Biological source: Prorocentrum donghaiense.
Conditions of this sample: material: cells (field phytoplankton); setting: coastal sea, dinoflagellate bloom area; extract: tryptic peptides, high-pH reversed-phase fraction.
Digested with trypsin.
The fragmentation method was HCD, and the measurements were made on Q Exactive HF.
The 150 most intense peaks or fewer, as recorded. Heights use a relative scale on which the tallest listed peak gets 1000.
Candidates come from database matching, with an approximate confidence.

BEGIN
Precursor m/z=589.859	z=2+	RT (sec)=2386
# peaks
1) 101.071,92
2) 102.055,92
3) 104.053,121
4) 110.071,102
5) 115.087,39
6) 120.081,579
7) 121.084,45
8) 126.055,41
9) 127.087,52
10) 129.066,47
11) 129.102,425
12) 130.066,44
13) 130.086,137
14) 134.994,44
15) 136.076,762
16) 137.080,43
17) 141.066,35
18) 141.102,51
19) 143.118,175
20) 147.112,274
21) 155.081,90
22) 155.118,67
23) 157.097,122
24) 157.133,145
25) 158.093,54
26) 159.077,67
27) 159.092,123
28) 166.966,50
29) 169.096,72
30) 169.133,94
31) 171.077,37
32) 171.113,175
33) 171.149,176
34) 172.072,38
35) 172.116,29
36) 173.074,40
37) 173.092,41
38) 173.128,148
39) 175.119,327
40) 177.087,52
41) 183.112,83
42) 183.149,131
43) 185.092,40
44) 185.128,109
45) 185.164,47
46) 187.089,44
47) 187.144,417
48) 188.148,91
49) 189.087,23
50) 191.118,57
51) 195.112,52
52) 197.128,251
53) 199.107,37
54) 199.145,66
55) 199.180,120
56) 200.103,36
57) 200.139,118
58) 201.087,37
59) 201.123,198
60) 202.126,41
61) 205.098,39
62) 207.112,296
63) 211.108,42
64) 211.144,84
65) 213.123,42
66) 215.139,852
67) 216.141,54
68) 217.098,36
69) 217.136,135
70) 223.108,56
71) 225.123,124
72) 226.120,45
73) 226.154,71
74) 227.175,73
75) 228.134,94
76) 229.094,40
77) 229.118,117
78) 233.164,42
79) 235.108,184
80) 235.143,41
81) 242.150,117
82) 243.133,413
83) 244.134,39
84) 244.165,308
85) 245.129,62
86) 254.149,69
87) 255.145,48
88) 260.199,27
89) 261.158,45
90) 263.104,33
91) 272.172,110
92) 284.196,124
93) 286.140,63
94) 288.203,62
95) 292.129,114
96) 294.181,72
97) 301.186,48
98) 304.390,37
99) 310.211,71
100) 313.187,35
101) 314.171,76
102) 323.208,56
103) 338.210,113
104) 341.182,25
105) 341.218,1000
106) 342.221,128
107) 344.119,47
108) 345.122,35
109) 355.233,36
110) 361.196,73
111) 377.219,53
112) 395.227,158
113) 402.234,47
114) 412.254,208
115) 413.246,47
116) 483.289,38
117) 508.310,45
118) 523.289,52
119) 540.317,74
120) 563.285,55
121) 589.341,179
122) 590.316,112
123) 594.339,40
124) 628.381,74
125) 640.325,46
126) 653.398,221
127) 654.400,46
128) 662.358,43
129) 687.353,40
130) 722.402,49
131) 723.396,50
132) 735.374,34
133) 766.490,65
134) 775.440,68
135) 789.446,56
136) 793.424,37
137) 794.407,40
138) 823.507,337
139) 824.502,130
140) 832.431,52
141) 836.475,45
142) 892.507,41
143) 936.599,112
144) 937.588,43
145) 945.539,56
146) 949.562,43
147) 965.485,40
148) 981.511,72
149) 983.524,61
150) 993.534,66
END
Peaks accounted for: 341.218 y3 | 215.139 a2 | 129.102 y1-H2O | 243.133 b2 | 823.507 y8 | 244.165 y2 | 147.112 y1 | 653.398 y6 | 412.254 y4 | 395.227 b4-H2O | 130.086 y1-NH3 | 342.221 y3 13C | 284.196 internal-LIG | 225.123 b2-H2O | 338.210 b3-H2O | 936.599 y9 | 102.055 a1 | 101.071 imm Q | 540.317 y5 | 226.154 y2-H2O | 766.490 y7 | 323.208 y3-H2O | 216.141 a2 13C | 523.289 y5-NH3 | 413.246 b4 | 654.400 y6 13C | 508.310 b5-H2O | 244.134 b2 13C | 355.233 internal-LLQ | 313.187 internal-LQA
Plausible peptides:
* ELIGLLQAPPK - 99%
Chemical formula: C55H95N13O15
Calculated mass: 1177.7071 Da
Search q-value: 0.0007
From protein: Activator of Hsp90 ATPase N-terminal domain-containing protein (PCOR1329_LOCUS50610, A0ABN9UQP5)
Residues whose order the peaks leave open: E1-L2